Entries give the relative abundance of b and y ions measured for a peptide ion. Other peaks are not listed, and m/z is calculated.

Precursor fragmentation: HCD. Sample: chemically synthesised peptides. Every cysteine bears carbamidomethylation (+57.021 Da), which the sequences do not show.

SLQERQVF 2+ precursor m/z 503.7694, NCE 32
166.086 (30%) [y1], 201.123 (23%) [b2], 265.155 (5%) [y2], 307.666 (2%) [b5^2], 329.182 (3%) [b3], 371.696 (4%) [b6^2],
403.711 (3%) [y6^2], 460.253 (1%) [y7^2], 549.314 (11%) [y4], 614.326 (16%) [b5], 678.357 (38%) [y5], 742.384 (36%) [b6],
806.416 (100%) [y6], 841.453 (15%) [b7], 919.500 (2%) [y7]

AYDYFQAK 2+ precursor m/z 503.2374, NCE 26
147.113 (2%) [y1], 218.150 (5%) [y2], 235.108 (24%) [b2], 346.208 (6%) [y3], 350.135 (13%) [b3], 467.719 (6%) [y7^2],
493.277 (15%) [y4], 656.340 (26%) [y5], 771.367 (100%) [y6], 934.430 (7%) [y7]

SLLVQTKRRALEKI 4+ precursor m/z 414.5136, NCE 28
132.102 (6%) [y1], 201.123 (12%) [b2], 314.207 (2%) [b3], 447.949 (24%) [y11^3], 485.644 (100%) [y12^3], 523.338 (5%) [y13^3],
621.886 (9%) [y10^2], 671.420 (25%) [y11^2], 727.962 (2%) [y12^2]

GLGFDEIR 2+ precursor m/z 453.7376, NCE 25
171.113 (32%) [b2], 175.119 (3%) [y1], 228.134 (10%) [b3], 288.203 (7%) [y2], 340.174 (3%) [y5^2], 368.685 (2%) [y6^2],
417.246 (7%) [y3], 425.227 (4%) [y7^2], 532.273 (27%) [y4], 679.341 (11%) [y5], 736.362 (100%) [y6]